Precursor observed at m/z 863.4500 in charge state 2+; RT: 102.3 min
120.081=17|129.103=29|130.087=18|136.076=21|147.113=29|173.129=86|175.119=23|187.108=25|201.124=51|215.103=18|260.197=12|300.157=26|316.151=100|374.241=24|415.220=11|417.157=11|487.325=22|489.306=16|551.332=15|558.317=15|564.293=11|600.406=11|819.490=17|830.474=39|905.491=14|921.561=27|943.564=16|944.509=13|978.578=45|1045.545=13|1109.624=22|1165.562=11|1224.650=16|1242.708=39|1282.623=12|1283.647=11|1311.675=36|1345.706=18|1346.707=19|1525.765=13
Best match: TVDVSDMGPSHIINIK
Match probability: 0.90
Alternative assignments: none
Modified residues: none
Chemical formula: C74H124N20O25S
Precursor mass error: +5.1 ppm
Bond coverage: 12 of 15
From protein: DNA-directed RNA polymerase III subunit RPC4 (POLR3D, P05423)
Position in protein: 126-141
Organism: Homo sapiens
Observed mass: 1724.885 Da
Order not shown by the fragments: T1-V2, P9-H11
Ions assigned: y1 +K 147.113, y2 +I 260.197, y3 +N 374.241, y4 +I 487.325, y5 +I 600.406, y8 +PSH 921.561, y9 +G 978.578, y10 +M 1109.624, y11 +D 1224.650, y12 +S 1311.675, y14 +DV 1525.765, b2 +TV 201.124, b3 +D 316.151, b4 +V 415.220, y1-H2O 129.103, y1-NH3 130.087, a2 173.129, internal-VS 187.108, internal-VD 215.103

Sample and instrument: The sample originates from Homo sapiens. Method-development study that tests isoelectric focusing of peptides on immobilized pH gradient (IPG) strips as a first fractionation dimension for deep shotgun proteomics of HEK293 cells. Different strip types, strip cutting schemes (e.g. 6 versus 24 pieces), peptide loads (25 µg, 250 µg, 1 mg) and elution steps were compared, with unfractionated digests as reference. Conditions of this sample: run type: fraction series; strain: HEK293; material: cells; dose: 250 µg peptide; fraction: 04. The digest was prepared with trypsin. Fragmented using HCD.